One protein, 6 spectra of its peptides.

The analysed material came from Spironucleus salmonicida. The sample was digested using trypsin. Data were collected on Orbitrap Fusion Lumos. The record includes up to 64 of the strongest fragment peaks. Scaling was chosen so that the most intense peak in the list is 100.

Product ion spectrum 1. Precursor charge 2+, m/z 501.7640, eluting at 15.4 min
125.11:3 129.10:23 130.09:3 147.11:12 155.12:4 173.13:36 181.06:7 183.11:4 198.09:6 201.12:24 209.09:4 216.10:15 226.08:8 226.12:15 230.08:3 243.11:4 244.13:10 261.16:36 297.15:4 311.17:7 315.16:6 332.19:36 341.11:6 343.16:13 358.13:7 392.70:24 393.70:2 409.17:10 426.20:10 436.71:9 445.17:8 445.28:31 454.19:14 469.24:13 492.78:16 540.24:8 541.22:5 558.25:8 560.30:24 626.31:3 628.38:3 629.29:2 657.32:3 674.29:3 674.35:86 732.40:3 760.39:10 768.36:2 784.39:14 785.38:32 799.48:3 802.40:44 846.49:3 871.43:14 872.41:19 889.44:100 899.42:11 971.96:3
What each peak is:
ion	m/z
y1-H2O	129.10
y1-NH3	130.09
y1	147.11
a2	173.13
b2-H2O	183.11
internal-SQ-H2O	198.09
b2	201.12
internal-SQ	216.10
internal-ND	230.08
internal-QN	243.11
y2-NH3	244.13
y2	261.16
b3-H2O	311.17
y3-NH3	315.16
y3	332.19
internal-NDL	343.16
internal-QND	358.13
y7-H2O++	392.70
b4-NH3	426.20
y8-NH3++	436.71
internal-SQND	445.17
y4	445.28
b5-H2O	540.24
b5-NH3	541.22
b5	558.25
y5	560.30
y6-NH3	657.32
y6	674.35
y7-H2O	784.39
y7-NH3	785.38
y7	802.40
y8-H2O	871.43
y8-NH3	872.41
y8	889.44
Putative peptide: LSQNDLANK [99%]

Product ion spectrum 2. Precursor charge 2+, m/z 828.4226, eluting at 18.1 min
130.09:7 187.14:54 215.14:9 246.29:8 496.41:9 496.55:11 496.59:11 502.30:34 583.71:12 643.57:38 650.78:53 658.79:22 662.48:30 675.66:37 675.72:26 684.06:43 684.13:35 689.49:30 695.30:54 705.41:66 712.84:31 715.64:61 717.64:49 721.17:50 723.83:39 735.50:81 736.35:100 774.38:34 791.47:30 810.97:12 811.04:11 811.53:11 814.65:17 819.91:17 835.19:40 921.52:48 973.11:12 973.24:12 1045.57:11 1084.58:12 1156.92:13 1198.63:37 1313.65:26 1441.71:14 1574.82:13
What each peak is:
ion	m/z
y1-NH3	130.09
a2	187.14
b2	215.14
y4	502.30
y11-NH3++	712.84
parent-NH3++	819.91
y7	921.52
y8	1084.58
y9	1198.63
y10	1313.65
y11	1441.71
Putative peptide: TLQDNYYQKNQLK [99%]

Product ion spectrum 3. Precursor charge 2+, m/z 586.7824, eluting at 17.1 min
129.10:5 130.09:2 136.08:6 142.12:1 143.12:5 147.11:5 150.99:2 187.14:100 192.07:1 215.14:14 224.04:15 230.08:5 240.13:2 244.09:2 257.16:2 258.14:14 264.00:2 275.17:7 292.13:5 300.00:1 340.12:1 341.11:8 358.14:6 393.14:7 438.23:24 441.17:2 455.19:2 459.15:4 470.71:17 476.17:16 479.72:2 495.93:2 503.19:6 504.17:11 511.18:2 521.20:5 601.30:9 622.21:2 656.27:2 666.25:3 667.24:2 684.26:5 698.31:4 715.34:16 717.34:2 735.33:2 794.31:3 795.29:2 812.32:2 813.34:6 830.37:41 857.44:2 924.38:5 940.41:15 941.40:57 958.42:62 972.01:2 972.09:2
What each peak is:
ion	m/z
y1-H2O	129.10
y1-NH3	130.09
Y immonium	136.08
y1	147.11
a2	187.14
b2	215.14
internal-DN	230.08
internal-QD	244.09
y2-H2O	257.16
y2-NH3	258.14
y2	275.17
internal-YQ	292.13
internal-QDN	358.14
internal-DNY	393.14
y3	438.23
internal-NYY	441.17
internal-YYQ	455.19
y7-H2O++	470.71
y7++	479.72
internal-QDNY	521.20
y4	601.30
y5-NH3	698.31
y5	715.34
b6	735.33
y6-NH3	813.34
y6	830.37
y7-H2O	940.41
y7-NH3	941.40
y7	958.42
Putative peptide: TLQDNYYQK [99%]

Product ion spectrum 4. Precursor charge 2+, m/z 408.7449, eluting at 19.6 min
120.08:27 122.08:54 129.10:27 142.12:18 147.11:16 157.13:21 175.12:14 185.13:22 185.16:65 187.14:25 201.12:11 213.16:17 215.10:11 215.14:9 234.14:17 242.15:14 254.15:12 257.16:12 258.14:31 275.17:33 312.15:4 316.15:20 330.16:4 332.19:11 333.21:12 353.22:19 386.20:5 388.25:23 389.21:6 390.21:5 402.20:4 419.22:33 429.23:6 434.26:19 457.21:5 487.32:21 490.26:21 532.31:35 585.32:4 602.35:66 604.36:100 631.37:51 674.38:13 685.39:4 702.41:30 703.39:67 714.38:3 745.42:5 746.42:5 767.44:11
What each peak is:
ion	m/z
y1-H2O	129.10
y1	147.11
a2	187.14
b2	215.14
y2-H2O	257.16
y2-NH3	258.14
y2	275.17
b3-H2O	312.15
internal-TDV	316.15
b3	330.16
y3	388.25
b4	429.23
y4	487.32
y5-NH3	585.32
y5	602.35
y6-H2O	685.39
y6	703.39
Putative peptide: LTDVLQK [99%]

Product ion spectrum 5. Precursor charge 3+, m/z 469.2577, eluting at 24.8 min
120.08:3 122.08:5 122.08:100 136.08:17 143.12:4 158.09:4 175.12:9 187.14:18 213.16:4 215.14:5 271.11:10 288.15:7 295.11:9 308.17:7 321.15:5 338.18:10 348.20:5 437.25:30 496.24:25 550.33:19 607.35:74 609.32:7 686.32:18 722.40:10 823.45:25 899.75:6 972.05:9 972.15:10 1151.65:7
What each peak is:
ion	m/z
Y immonium	136.08
a2	143.12
y1-NH3	158.09
y1	175.12
internal-LV	213.16
b3	308.17
y2-NH3	321.15
y2	338.18
y3	437.25
y4	550.33
y5	607.35
y10-H2O++	609.32
b6	686.32
Putative peptide: LGHYSQIGLVYR [99%]

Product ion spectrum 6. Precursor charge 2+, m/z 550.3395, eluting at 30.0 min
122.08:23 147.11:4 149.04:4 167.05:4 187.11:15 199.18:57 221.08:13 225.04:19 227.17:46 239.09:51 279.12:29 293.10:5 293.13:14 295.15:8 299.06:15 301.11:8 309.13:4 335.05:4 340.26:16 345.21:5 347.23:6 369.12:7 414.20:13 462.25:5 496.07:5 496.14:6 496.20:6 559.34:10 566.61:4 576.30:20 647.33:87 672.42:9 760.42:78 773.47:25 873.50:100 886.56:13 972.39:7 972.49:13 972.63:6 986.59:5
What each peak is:
ion	m/z
y1	147.11
a2	199.18
b2	227.17
internal-AND	301.11
b3	340.26
y3	347.23
internal-LAND	414.20
y4	462.25
y5	576.30
y6	647.33
y7	760.42
y8	873.50
y9	986.59
Putative peptide: LLLLANDLSK [99%]

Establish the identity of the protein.
26S proteasome regulatory subunit (SS50377_13768, V6LZD4).

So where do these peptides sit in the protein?
TLQDNYYQK (201-209), TLQDNYYQKNQLK (201-213), LGHYSQIGLVYR (360-371), LLLLANDLSK (578-587), LSQNDLANK (884-892), LTDVLQK (927-933).

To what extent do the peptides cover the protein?
The coverage comes to 51 of 989 residues, or 5%.